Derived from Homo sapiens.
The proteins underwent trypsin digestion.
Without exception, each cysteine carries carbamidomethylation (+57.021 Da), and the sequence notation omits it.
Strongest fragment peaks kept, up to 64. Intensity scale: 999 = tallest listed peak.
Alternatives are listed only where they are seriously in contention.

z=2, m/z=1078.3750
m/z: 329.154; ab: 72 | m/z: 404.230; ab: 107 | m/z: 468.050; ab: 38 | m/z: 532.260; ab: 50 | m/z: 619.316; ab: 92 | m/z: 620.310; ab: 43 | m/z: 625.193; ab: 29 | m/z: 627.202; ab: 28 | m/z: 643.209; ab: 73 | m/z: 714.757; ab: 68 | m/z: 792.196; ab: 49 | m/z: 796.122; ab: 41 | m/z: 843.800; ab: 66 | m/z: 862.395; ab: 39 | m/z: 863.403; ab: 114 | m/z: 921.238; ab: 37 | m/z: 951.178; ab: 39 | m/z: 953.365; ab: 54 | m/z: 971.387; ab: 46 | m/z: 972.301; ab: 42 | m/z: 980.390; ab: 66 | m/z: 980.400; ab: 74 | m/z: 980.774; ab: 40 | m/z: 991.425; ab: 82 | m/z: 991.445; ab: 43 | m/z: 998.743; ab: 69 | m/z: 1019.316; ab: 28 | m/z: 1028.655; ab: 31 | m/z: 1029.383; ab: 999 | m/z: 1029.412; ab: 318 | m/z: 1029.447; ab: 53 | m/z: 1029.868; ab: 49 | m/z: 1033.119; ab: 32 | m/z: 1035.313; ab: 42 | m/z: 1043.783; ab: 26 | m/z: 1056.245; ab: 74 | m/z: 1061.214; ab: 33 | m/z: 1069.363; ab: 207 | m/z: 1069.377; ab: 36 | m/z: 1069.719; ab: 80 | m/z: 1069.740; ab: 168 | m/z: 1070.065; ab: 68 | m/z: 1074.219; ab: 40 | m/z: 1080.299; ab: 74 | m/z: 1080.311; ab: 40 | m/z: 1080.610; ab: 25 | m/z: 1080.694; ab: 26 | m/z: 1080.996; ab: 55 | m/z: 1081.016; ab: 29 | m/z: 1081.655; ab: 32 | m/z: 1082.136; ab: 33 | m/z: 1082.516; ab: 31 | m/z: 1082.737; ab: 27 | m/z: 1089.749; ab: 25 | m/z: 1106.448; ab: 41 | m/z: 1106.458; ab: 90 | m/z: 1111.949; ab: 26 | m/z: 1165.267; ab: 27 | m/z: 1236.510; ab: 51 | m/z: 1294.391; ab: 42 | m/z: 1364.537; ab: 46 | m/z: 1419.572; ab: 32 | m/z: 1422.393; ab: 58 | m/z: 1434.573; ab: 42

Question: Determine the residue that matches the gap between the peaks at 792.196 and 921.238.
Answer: Subtraction gives 129.042, which matches the residue mass of glutamate (E) (129.043).

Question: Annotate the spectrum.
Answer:
| m/z | ion |
|---|---|
| 619.316 | y5 |
| 862.395 | y7 +QD |
| 991.425 | y8 +E |
| 1106.458 | y9 +D |
| 1364.537 | y11 +EE |
| 329.154 | b3 +RGD |
| 625.193 | b5 +S[Phospho]E |
| 792.196 | b6 +S[Phospho] |
| 921.238 | b7 +E |
| 1422.393 | b11 |
| 1029.383 | prec-H3PO4^2 |
| 1069.363 | prec-H2O^2 |

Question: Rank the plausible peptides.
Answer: RGDS[Phospho]ES[Phospho]EEDEQDSEEVR (99%)

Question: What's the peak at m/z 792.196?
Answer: The ion observed at m/z 792.196 is b6. It represents the first 6 residues (RGDSES), charge 1+.

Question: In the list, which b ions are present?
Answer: b3, b5, b6, b7 and b11.

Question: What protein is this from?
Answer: Splicing factor C9orf78 (C9orf78, Q9NZ63), residues 12 to 28.